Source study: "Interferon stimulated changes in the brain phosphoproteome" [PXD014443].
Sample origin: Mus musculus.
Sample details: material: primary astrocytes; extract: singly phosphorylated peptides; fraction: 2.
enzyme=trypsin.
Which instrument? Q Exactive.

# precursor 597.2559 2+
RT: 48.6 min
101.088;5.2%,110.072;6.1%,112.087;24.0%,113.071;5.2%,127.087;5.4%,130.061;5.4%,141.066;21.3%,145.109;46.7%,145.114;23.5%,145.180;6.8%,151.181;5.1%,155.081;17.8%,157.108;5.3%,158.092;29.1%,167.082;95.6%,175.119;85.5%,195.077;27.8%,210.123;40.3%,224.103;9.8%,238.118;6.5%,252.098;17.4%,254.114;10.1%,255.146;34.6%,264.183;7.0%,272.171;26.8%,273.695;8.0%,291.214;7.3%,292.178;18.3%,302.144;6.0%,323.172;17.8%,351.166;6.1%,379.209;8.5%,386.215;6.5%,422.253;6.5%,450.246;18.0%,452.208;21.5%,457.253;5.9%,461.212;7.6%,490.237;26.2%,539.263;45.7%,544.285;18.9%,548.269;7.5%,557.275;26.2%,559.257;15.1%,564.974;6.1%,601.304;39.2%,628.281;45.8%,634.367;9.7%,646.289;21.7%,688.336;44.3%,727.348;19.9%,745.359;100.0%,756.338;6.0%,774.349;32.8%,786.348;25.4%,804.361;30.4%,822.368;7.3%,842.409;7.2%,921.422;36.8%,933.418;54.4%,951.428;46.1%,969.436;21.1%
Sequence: (ac)-AAS(ph)PGSGSANPR (confidence 90%)
Modified residues: acetylation on the N-terminus and phosphorylation on S3
Calculated monoisotopic mass: 1192.4874 Da
Bonds covered: 9 of 11
Organism: Mus musculus
Order not shown by the fragments: A1-S3
Peak labels:
112.087,Imm-R-NH3
127.087,int PG-CO
155.081,int PG
157.108,y1-H2O
158.092,y1-NH3
167.082,b2-H2O
175.119,y1
254.114,b3-H3PO4
255.146,y2-NH3
272.171,y2
351.166,b4-H3PO4
386.215,y3
457.253,y4
544.285,y5
548.269,precursor-H3PO4++
601.304,y6
688.336,y7
727.348,y8-H2O
745.359,y8
842.409,y9